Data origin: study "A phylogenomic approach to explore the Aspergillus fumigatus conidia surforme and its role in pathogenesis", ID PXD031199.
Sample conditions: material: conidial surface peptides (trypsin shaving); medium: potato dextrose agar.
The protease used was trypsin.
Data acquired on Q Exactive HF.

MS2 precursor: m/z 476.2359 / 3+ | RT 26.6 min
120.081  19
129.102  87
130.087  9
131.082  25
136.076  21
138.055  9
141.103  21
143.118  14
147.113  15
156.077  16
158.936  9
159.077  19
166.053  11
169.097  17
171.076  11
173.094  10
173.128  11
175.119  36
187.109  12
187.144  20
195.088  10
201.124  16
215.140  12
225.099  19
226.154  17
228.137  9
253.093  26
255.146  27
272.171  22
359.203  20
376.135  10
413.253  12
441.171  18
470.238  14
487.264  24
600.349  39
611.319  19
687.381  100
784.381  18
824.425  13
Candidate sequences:
* GTITDDHSLQSPR, confident
Modifications: none | Chemical formula: C58H95N19O23 | Theoretical neutral mass: 1425.6848 Da | Error: +0.7 ppm | Share of listed intensity explained: 51% | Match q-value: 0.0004 | Specificity: one end was not made by the enzyme
Fragment matches:
ion	m/z
a(2)	131.082
b(2)	159.077
int(SL-28)	173.128
y(1)	175.119
int(TI-28)	187.144
int(SL)	201.124
int(TI)	215.140
int(HS)	225.099
int(DH)	253.093
y(2)-17	255.146
y(2)	272.171
y(3)	359.203
y(8)(2+)	470.238
y(4)	487.264
y(5)	600.349
y(6)	687.381